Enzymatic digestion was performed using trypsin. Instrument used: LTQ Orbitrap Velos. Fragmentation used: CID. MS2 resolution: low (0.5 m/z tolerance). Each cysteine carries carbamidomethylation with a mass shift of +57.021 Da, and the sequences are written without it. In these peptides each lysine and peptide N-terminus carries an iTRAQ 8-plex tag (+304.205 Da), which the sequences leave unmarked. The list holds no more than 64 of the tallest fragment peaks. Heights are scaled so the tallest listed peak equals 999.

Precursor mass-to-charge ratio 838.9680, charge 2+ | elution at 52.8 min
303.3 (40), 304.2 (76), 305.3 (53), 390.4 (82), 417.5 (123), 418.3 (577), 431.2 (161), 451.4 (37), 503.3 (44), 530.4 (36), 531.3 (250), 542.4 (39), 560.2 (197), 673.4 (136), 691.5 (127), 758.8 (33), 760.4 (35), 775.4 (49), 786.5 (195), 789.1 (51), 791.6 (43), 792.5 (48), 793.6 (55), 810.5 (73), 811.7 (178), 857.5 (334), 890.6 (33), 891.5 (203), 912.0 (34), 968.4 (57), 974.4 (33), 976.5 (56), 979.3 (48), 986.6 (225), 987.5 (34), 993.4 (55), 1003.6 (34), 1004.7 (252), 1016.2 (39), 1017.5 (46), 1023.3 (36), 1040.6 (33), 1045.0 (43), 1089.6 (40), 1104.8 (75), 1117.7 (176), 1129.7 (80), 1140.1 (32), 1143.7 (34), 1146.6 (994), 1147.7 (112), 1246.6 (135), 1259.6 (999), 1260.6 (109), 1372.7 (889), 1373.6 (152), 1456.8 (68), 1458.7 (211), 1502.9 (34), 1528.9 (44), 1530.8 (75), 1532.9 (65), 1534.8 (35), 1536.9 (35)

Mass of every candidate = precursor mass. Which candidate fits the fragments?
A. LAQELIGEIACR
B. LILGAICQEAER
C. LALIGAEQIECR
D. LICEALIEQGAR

Answer D: LICEALIEQGAR. How many b and y ions does each candidate match? 4 for A, 9 for B, 4 for C and 17 for D.

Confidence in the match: 99%
Peak identities:
- y3, 303.3
- a1, 390.4
- b1, 418.3
- y4, 431.2
- a2, 503.3
- b2, 531.3
- y5, 560.2
- y6, 673.4
- b3, 691.5
- y7, 786.5
- a4, 792.5
- y8, 857.5
- b5, 891.5
- y9-H2O, 968.4
- y9 or b6-H2O, 986.6
- b6, 1004.7
- b7, 1117.7
- y10, 1146.6
- y10 13C, 1147.7
- b8, 1246.6
- y11, 1259.6
- y11 13C, 1260.6
- b11, 1502.9